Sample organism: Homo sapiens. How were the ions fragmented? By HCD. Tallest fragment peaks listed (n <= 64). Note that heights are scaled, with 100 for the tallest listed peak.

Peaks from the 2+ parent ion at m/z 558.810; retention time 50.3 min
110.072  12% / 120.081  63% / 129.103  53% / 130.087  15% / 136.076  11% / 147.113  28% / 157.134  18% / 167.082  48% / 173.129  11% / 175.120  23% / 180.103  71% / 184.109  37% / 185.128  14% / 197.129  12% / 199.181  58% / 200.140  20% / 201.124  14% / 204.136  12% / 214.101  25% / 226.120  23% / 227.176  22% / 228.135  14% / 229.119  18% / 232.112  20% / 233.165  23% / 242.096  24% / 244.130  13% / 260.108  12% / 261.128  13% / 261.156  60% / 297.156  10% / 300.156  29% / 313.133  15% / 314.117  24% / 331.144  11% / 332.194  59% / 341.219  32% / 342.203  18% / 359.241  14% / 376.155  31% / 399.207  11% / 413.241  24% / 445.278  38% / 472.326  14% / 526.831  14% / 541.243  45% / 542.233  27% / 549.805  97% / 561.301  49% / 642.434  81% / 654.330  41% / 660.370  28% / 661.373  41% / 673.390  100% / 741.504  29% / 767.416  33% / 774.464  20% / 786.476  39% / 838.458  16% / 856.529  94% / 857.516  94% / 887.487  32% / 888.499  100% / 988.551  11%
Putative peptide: QMALDLLANK
Assignment confidence: very high
Molecular formula: C48H85N13O15S
Matched intensity: 45%
Bonds covered: 8 of 9
Taxon: Homo sapiens
Assigned peaks: 147.113 [y1]; 261.156 [y2]; 332.194 [y3]; 445.278 [y4]; 673.390 [y6]; 786.476 [y7]; 857.516 [y8]; 988.551 [y9]; 260.108 [b2]; 331.144 [b3]; 129.103 [y1-H2O]; 130.087 [y1-NH3]; 244.130 [y2-NH3]; 242.096 [b2-H2O]; 313.133 [b3-H2O]; 314.117 [b3-NH3]; 541.243 [b5-H2O]; 542.233 [b5-NH3]; 654.330 [b6-H2O]; 767.416 [b7-H2O]; 838.458 [b8-H2O]; 232.112 [a2]; 549.805 [parent-H2O 2+]; 300.156 [int. ALD]; 342.203 [int. LDL]; 413.241 [int. ALDL]